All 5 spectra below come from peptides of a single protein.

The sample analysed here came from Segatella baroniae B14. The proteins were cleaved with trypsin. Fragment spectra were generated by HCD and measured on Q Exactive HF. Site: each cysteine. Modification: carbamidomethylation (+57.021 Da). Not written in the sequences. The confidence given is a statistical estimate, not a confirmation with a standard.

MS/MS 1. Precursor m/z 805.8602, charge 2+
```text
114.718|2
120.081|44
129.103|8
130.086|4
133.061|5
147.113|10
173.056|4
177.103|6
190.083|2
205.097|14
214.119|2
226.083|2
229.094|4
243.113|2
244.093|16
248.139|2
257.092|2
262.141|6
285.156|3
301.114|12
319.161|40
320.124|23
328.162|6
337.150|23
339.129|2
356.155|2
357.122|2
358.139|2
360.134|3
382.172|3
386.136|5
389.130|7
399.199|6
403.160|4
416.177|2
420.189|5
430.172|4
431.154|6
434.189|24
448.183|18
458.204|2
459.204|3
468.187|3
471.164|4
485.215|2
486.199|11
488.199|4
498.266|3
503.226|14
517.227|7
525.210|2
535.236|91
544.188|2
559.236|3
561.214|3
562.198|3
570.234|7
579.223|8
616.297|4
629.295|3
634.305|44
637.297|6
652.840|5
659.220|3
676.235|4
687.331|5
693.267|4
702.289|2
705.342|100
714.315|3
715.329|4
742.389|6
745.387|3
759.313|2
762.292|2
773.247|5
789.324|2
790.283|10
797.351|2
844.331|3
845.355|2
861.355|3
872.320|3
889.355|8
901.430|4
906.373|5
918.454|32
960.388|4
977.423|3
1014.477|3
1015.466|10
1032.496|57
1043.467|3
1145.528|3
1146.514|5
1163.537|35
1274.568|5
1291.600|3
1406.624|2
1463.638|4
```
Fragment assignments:
ion	m/z
y1 +K	147.113
y2 +D	262.141
y3 +G	319.161
y4 +D	434.189
y5 +T	535.236
y6 +V	634.305
y7 +A	705.342
y9 +NV	918.454
y10 +N	1032.496
y11 +M	1163.537
y12 +Q	1291.600
y13 +D	1406.624
y14 +G	1463.638
b2 +FG	205.097
b3 +D	320.124
b4 +Q	448.183
b5 +M	579.223
b6 +N	693.267
b8 +NV	906.373
b9 +A	977.423
y1-H2O	129.103
y1-NH3	130.086
y4-H2O	416.177
y5-H2O	517.227
y6-H2O	616.297
y7-H2O	687.331
y9-NH3	901.430
y10-H2O	1014.477
y10-NH3	1015.466
y11-H2O	1145.528
y11-NH3	1146.514
y12-H2O 2+	637.297
b4-H2O	430.172
b4-NH3	431.154
b5-H2O	561.214
b5-NH3	562.198
b6-NH3	676.235
b7-NH3	790.283
b8-NH3	889.355
b9-NH3	960.388
a2	177.103
a4	420.189
p-NH3 2+	797.351
int. GD	173.056
int. NV	214.119
int. NN	229.094
int. DQ	244.093
int. NVA	285.156
int. GDQ	301.114
int. NNV	328.162
int. MNN	360.134
int. TDGD	389.130
int. NNVA	399.199
int. MNNV	459.204
immonium F	120.081
First choice: FGDQMNNVAVTDGDK (0.99)

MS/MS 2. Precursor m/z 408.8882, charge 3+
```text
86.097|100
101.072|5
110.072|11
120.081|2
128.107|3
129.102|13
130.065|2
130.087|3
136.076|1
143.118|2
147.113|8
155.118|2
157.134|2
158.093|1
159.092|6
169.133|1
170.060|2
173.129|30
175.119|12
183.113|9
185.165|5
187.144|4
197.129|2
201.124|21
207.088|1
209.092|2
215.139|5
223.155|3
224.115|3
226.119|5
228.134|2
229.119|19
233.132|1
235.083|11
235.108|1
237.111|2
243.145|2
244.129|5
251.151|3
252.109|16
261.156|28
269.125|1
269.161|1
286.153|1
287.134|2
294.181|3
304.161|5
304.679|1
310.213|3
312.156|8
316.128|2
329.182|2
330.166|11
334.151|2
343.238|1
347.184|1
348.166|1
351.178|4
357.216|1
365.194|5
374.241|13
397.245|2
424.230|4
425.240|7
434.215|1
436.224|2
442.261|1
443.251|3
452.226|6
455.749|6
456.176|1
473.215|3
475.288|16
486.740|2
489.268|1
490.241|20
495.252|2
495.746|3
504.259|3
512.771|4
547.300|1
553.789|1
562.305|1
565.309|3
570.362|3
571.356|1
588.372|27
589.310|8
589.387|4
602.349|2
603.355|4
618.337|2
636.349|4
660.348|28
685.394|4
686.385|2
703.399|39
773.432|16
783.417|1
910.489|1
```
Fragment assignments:
ion	m/z
y1 +R	175.119
y2 +E	304.161
y3 +W	490.241
y4 +V	589.310
y5 +A	660.348
y6 +I	773.432
y7 +H	910.489
y7 2+	455.749
y8 2+ +N	512.771
y9 2+ +V	562.305
b2 +TV	201.124
b4 +NH	452.226
b5 +I	565.309
b6 +A	636.349
y1-NH3	158.093
y2-H2O	286.153
y2-NH3	287.134
y3-NH3	473.215
y3-NH3 2+	237.111
y8-NH3 2+	504.259
y9-NH3 2+	553.789
b2-H2O	183.113
b4-H2O	434.215
b5-H2O	547.300
b6-H2O	618.337
a2	173.129
a4	424.230
int. HI-CO	223.155
int. NH-CO	224.115
int. HI	251.151
int. NH	252.109
int. WE	316.128
int. VNH	351.178
int. NHI	365.194
immonium L/I	86.097
immonium H	110.072
immonium W	159.092
First choice: TVNHIAVWER (0.99)
Probably co-isolated: IDLTINK [z=2] - y1 147.113, b2 229.119, y2 261.156, y3 374.241, b4 443.251, y4 475.288, y5 588.372, y6 703.399

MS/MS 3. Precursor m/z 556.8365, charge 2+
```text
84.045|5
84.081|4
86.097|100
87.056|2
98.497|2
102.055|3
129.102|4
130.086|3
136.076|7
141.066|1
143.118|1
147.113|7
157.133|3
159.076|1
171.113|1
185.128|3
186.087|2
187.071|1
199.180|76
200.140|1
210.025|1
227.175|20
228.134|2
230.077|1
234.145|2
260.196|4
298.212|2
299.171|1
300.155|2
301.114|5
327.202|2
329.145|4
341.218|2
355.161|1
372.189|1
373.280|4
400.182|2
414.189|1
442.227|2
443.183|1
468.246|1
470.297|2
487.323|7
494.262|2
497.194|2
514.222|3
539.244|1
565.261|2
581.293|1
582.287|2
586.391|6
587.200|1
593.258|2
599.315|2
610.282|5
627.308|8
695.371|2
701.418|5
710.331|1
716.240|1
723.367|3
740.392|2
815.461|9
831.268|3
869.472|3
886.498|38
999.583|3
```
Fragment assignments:
ion	m/z
y1 +K	147.113
y2 +I	260.196
y3 +L	373.280
y4 +N	487.323
y5 +V	586.391
y6 +D	701.418
y7 +N	815.461
y8 +A	886.498
y9 +I	999.583
b2 +LI	227.175
b3 +A	298.212
b7	740.392
y1-H2O	129.102
y1-NH3	130.086
y4-NH3	470.297
y8-NH3	869.472
b7-NH3	723.367
a2	199.180
int. IA-CO	157.133
int. IA	185.128
int. AN	186.087
int. NL-CO	200.140
int. NL	228.134
int. ND	230.077
int. IAN	299.171
int. AND	301.114
int. VNL	327.202
int. NDV	329.145
int. NLI	341.218
int. ANDV	400.182
int. DVNL	442.227
immonium K-NH3	84.081
immonium L/I	86.097
immonium N	87.056
First choice: LIANDVNLIK (0.99)

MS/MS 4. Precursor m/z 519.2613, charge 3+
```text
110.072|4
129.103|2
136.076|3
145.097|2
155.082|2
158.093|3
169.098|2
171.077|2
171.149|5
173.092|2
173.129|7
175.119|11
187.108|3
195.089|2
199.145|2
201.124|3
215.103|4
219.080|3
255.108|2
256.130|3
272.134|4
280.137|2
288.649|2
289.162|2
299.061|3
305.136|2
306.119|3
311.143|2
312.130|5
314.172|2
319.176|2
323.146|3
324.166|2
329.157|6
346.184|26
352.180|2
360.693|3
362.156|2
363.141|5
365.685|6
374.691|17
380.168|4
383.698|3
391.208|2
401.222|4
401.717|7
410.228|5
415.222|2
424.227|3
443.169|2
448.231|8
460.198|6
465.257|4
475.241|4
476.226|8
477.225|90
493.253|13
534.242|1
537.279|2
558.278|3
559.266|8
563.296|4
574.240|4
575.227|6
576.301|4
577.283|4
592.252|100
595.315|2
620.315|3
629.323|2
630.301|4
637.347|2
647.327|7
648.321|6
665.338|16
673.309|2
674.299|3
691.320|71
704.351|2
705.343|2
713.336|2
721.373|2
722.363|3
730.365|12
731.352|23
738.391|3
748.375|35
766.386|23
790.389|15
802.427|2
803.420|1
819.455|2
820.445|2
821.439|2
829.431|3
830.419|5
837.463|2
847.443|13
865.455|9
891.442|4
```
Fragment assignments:
ion	m/z
y1 +R	175.119
y2 +N	289.162
y3 +G	346.184
y4 +M	477.225
y5 +D	592.252
y6 +V	691.320
y7 +V	790.389
y8 +T	891.442
b3 +QGH	323.146
b4 +G	380.168
b5 +I	493.253
b7 +TA	665.338
b8 +T	766.386
b8 2+	383.698
b9 +V	865.455
y2-NH3	272.134
y3-NH3	329.157
y4-NH3	460.198
y5-H2O	574.240
y5-NH3	575.227
y6-H2O	673.309
y6-NH3	674.299
b3-H2O	305.136
b3-NH3	306.119
b4-H2O	362.156
b4-NH3	363.141
b5-H2O	475.241
b5-NH3	476.226
b6-H2O 2+	288.649
b7-H2O	647.327
b7-H2O 2+	324.166
b8-H2O	748.375
b8-H2O 2+	374.691
b9-H2O	847.443
b9-H2O 2+	424.227
a2	158.093
a5	465.257
a7	637.347
a8	738.391
a9	837.463
int. TA-CO	145.097
int. TA-H2O	155.082
int. VV-CO	171.149
int. TA	173.092
int. TV-CO	173.129
int. VD-CO	187.108
int. GH	195.089
int. VV	199.145
int. TV	201.124
int. VD	215.103
int. VVD	314.172
int. TVVD	415.222
immonium H	110.072
First choice: QGHGITATVVDMGNR (0.99)

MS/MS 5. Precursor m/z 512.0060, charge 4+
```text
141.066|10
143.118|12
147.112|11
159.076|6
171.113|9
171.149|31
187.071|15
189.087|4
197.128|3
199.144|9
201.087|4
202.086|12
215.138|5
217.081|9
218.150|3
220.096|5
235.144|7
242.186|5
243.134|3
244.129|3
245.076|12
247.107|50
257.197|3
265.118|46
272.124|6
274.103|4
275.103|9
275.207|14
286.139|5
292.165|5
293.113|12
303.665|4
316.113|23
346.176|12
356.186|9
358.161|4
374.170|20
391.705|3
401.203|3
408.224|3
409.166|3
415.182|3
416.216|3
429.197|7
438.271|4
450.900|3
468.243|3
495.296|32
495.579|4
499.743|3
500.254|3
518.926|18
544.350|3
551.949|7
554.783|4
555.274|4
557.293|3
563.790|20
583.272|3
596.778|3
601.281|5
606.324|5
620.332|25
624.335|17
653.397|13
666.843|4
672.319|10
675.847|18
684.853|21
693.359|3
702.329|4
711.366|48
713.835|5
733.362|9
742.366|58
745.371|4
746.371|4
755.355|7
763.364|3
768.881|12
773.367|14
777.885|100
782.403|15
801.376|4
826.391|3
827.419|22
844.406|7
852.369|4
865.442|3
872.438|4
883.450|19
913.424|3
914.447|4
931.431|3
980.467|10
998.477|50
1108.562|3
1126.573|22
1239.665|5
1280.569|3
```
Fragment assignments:
ion	m/z
y1 +K	147.112
y2 +K	275.207
y3 +Y	438.271
y4 +G	495.296
y5 +E	624.335
y6 +S	711.366
y6 2+	356.186
y7 +A	782.403
y7 2+	391.705
y8 +T	883.450
y9 +D	998.477
y9 2+	499.743
y10 +K	1126.573
y10 2+	563.790
y11 +L	1239.665
y11 2+	620.332
y12 2+ +E	684.853
y13 2+ +D	742.366
y14 2+ +A	777.885
y14 3+	518.926
y15 2+ +V	827.419
y15 3+	551.949
b2 +EY	293.113
y2-H2O	257.197
y5-H2O	606.324
y5-H2O 2+	303.665
y6-H2O	693.359
y8-H2O	865.442
y9-H2O	980.467
y10-H2O	1108.562
y10-H2O 2+	554.783
y10-NH3 2+	555.274
y12-H2O 2+	675.847
y13-H2O 2+	733.362
y14-H2O 2+	768.881
b2-H2O	275.103
b3-H2O	374.170
a2	265.118
int. AS-H2O	141.066
int. VA-CO	143.118
int. AS	159.076
int. VA	171.113
int. VV-CO	171.149
int. AD	187.071
int. DT-CO	189.087
int. VV	199.144
int. EL-CO	215.138
int. DT	217.081
int. LK	242.186
int. EL	243.134
int. KD	244.129
int. DE	245.076
int. SEG	274.103
int. VAD	286.139
int. YK	292.165
int. ADE	316.113
int. DEL	358.161
int. VADE	415.182
int. KDTA	416.216
int. ADEL	429.197
First choice: EYVVADELKDTASEGYKK (0.99)

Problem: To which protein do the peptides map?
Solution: L-arabinose isomerase (araA, D8DYQ4).

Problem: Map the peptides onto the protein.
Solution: TVNHIAVWER (157-166), FGDQMNNVAVTDGDK (182-196), EYVVADELKDTASEGYKK (238-255), QGHGITATVVDMGNR (400-414), LIANDVNLIK (417-426).

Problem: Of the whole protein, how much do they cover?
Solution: 68 of 514 amino acid residues (13%).